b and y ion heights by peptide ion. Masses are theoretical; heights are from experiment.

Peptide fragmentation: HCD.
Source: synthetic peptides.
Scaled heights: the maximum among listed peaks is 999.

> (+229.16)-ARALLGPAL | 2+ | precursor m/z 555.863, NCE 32
132.10=60 = y1, 203.14=30 = y2, 300.19=350 = y3, 321.22=70 = b4++, 357.21=230 = y4
377.76=160 = b5++, 406.27=270 = b6++, 454.80=460 = b7++, 457.31=30 = b2, 470.30=30 = y5
490.32=999 = b8++, 528.35=30 = b3, 583.38=20 = y6, 641.43=80 = b4, 754.51=170 = b5
810.52=40 = y8, 811.54=250 = b6, 979.62=60 = b8

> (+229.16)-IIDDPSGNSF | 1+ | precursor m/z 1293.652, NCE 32
343.25=190 = b1, 456.34=110 = b2, 571.37=330 = b3, 608.27=50 = y6, 686.39=999 = b4
783.45=30 = b5, 870.48=50 = b6, 927.50=30 = b7, 1041.54=90 = b8, 1128.57=40 = b9

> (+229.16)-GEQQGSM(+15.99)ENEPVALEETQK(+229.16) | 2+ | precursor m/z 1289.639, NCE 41
287.19=290 = b1, 376.28=869 = y1, 416.23=999 = b2, 504.33=500 = y2, 544.29=719 = b3
605.38=569 = y3, 672.35=569 = b4, 729.37=460 = b5, 734.42=430 = y4, 816.40=440 = b6
863.47=310 = y5, 976.55=230 = y6, 1047.59=280 = y7, 1146.66=40 = y8, 1335.57=50 = b10

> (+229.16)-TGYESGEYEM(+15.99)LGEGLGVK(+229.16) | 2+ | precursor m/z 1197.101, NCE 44
331.22=420 = b1, 376.28=999 = y1, 388.24=569 = b2, 475.34=210 = y2, 532.37=490 = y3
551.30=490 = b3, 645.45=130 = y4, 680.35=579 = b4, 702.47=290 = y5, 767.38=290 = b5
824.40=310 = b6, 831.51=40 = y6, 888.54=150 = y7, 953.44=729 = b7, 1001.62=70 = y8
1116.50=260 = b8, 1245.55=310 = b9

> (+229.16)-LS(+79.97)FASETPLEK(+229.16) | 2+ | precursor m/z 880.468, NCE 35
343.25=490 = b1, 376.28=869 = y1, 505.32=270 = y2, 510.25=50 = b2, 618.40=50 = y3
657.32=30 = b3, 715.46=999 = y4, 728.36=90 = b4, 816.50=340 = y5, 944.43=30 = b6
945.55=90 = y6, 1032.58=270 = y7, 1103.61=170 = y8, 1250.68=110 = y9, 1384.66=30 = b10

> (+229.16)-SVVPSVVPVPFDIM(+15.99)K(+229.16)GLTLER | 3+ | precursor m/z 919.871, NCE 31
175.12=182 = y1, 317.20=91 = b1, 416.27=318 = b2, 515.34=999 = b3, 653.39=363 = y9++
688.40=45 = y6, 699.42=136 = b5, 798.49=454 = b6, 832.97=454 = y12++, 897.56=636 = b7
931.03=454 = y14++, 980.56=91 = y15++, 1093.68=227 = b9, 1122.14=726 = y18++, 1171.67=136 = y19++
1292.25=91 = b20++, 1452.83=91 = b12, 1664.92=182 = y12, 1861.05=91 = y14

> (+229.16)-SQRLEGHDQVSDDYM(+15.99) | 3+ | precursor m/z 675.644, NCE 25
166.05=490 = y1, 329.12=240 = y2, 422.25=20 = b5++, 444.14=40 = y3, 519.29=70 = b7++
559.17=20 = y4, 576.80=180 = b8++, 640.83=170 = b9++, 646.20=80 = y5, 690.37=400 = b10++
733.88=130 = b11++, 745.27=30 = y6, 791.39=230 = b12++, 848.91=999 = b13++, 873.33=20 = y7
930.44=839 = b14++

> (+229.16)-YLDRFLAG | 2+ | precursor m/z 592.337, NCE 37
147.08=308 = y2, 260.16=74 = y3, 389.23=839 = b4++, 393.23=468 = b1, 462.76=287 = b5++
506.32=468 = b2, 519.30=298 = b6++, 554.82=266 = b7++, 563.33=999 = y5, 621.34=882 = b3
678.36=138 = y6, 777.45=32 = b4, 791.44=340 = y7, 924.51=53 = b5

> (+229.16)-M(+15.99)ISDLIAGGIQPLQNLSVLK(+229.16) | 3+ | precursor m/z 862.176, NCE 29
376.28=749 = y1, 489.36=624 = y2, 588.43=375 = y3, 620.89=375 = y9++, 675.46=874 = y4
684.92=125 = y10++, 692.35=125 = b4, 788.54=250 = y5, 805.43=500 = b5, 902.59=375 = y6
918.52=375 = b6, 989.55=375 = b7, 1046.58=125 = b8, 1103.60=624 = b9, 1216.68=500 = b10
1240.78=999 = y9, 1344.74=624 = b11, 1368.84=125 = y10

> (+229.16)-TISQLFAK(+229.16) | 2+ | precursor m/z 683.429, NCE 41
331.22=999 = b1, 376.28=649 = y1, 444.30=440 = b2, 447.31=589 = y2, 531.33=410 = b3
594.38=599 = y3, 659.39=809 = b4, 707.47=320 = y4, 772.48=549 = b5, 835.52=100 = y5
919.55=290 = b6, 922.56=310 = y6, 990.58=140 = b7, 1035.64=120 = y7

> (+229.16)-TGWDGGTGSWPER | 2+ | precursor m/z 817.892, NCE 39
175.12=869 = y1, 304.16=30 = y2, 331.22=330 = b1, 366.18=110 = y6++, 388.24=360 = b2
401.21=460 = y3, 574.32=160 = b3, 587.29=140 = y4, 674.33=60 = y5, 689.35=769 = b4
731.35=100 = y6, 746.37=80 = b5, 803.39=140 = b6, 832.39=40 = y7, 889.42=50 = y8
904.44=70 = b7, 946.44=999 = y9, 961.46=150 = b8, 1048.49=270 = b9, 1061.46=120 = y10
1234.57=60 = b10, 1247.54=40 = y11, 1304.57=130 = y12

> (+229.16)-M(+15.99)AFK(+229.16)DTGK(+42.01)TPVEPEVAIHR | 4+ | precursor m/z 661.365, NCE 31
175.12=90 = y1, 312.18=60 = y2, 411.24=400 = y7++, 425.26=40 = y3, 465.93=90 = b8+++
496.30=180 = y4, 499.61=160 = b9+++, 525.95=50 = y14+++, 534.30=80 = b5++, 573.82=70 = y10++
584.83=130 = b6++, 595.37=150 = y5, 613.34=100 = b7++, 640.35=60 = b13+++, 698.39=480 = b8++
724.41=90 = y6, 748.91=999 = b9++, 821.46=889 = y7, 823.45=80 = b18+++, 846.97=160 = b11++
911.49=210 = b12++, 950.51=260 = y8, 1146.63=130 = y10

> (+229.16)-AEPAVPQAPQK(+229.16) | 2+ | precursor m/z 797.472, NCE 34
301.21=200 = b1, 376.28=180 = y1, 430.25=709 = b2, 449.27=50 = y6++, 498.81=10 = y7++
504.33=10 = y2, 527.30=50 = b3, 582.85=20 = y9++, 598.34=410 = b4, 601.39=669 = y3
672.42=210 = y4, 697.41=749 = b5, 800.48=30 = y5, 897.54=999 = y6, 922.52=80 = b7
993.56=110 = b8, 996.60=60 = y7, 1067.64=20 = y8, 1164.69=260 = y9, 1218.67=20 = b10
1293.74=20 = y10